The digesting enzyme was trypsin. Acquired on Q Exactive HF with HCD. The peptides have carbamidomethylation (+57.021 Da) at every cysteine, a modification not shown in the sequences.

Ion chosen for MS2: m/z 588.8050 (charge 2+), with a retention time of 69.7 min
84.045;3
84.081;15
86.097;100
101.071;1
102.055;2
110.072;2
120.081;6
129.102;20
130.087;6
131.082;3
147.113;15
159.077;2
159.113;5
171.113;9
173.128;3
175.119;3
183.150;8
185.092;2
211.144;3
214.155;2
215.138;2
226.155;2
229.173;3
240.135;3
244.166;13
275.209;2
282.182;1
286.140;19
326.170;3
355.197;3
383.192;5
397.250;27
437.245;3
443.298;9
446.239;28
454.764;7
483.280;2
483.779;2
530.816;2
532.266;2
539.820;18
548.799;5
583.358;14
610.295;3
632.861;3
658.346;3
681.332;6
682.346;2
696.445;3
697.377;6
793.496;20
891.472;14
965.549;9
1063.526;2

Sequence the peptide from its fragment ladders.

For precursor m/z 588.8050 and charge 2+: neutral mass 1175.595 Da.

y ions: C-terminus first, starting mass water plus a proton (19.018):
y1 147.113: +128.095 = K
y2 275.209: +128.096 = K
y4 443.298: +168.089 = a gap that could be A + P
y5 610.295: +166.997 = S(+79.97)
y6 681.332: +71.037 = A
y8 891.472: +210.140 = a gap that could be L/I + P
y10 1063.526: +172.054 = a gap that could be D + G
Last y ion to MH+: 113.08 = L/I

The b ladder begins at 1.007 (a proton) and is read from the N-terminus:
b2 171.113: +170.106 = a gap that could be A + V, or G + L/I
b3 286.140: +115.027 = D
b4 383.192: +97.052 = P

Between the cleavages of b 171.113 and y 1063.526, by the precursor mass: 57.03 = G
Between the cleavages of b 383.192 and y 681.332, by the precursor mass: 113.09 = L/I

From these steps alone: LGDPLAS[+79.9663][168.089 Da]KK. Any L could be I.

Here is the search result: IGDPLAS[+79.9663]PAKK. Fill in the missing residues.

PA accounts for the 168.089 gap (calc. 168.090).
Whole peptide: calculated 1175.595 Da, measured 1175.595.

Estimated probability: 0.99
Peak assignments:
* 147.113 = y1
* 275.209 = y2
* 443.298 = y4
* 610.295 = y5
* 681.332 = y6
* 891.472 = y8
* 446.239 = y8++
* 1063.526 = y10
* 532.266 = y10++
* 171.113 = b2
* 286.140 = b3
* 383.192 = b4
* 129.102 = y1-H2O
* 130.087 = y1-NH3
* 583.358 = y6-H3PO4
* 696.445 = y7-H3PO4
* 793.496 = y8-H3PO4
* 397.250 = y8-H3PO4++
* 454.764 = y9-H3PO4++
* 965.549 = y10-H3PO4
* 483.280 = y10-H3PO4++
* 355.197 = a4
* 539.820 = parent-H3PO4++
* 183.150 = internal PL-CO
* 211.144 = internal PL
* 282.182 = internal PLA
* 326.170 = internal DPL
* 84.081 = imm K-NH3
* 86.097 = imm L/I